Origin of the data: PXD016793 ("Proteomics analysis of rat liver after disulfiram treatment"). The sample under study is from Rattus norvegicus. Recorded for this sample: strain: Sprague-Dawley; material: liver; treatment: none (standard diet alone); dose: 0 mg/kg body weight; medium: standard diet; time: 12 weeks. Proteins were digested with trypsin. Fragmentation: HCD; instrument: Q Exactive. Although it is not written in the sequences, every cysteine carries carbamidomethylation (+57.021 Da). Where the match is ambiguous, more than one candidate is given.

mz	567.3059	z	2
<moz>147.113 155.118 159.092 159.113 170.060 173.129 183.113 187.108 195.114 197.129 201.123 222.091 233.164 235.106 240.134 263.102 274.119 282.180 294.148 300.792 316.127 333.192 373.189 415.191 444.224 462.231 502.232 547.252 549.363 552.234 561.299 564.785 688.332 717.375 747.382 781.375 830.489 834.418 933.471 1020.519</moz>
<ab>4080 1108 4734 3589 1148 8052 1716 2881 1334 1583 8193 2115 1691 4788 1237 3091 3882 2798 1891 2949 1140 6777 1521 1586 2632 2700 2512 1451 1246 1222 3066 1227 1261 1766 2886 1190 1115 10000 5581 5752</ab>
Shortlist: {"LSVSWVEWK": "very strong, 99%"}
PTMs: none | Precursor error: +4.9 ppm | Share of listed intensity explained: 71% | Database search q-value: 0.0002 | Protein match: Perilipin (Plin2, A0A8I6AJ35) | Protein positions: 309-317 | Neutral mass: 1132.597 Da | Residues the ladder does not order: none
Matched peaks:
ion	m/z
y1	147.113
y2	333.192
y3	462.231
y4	561.299
y5	747.382
y6	834.418
y7	933.471
y8	1020.519
b2	201.123
y3-H2O	444.224
b2-H2O	183.113
b3-H2O	282.180
a2	173.129
int. SV-CO	159.113
int. SV	187.108
int. SW	274.119
int. EW	316.127
int. VSW	373.189
int. SWVE	502.232
W immonium	159.092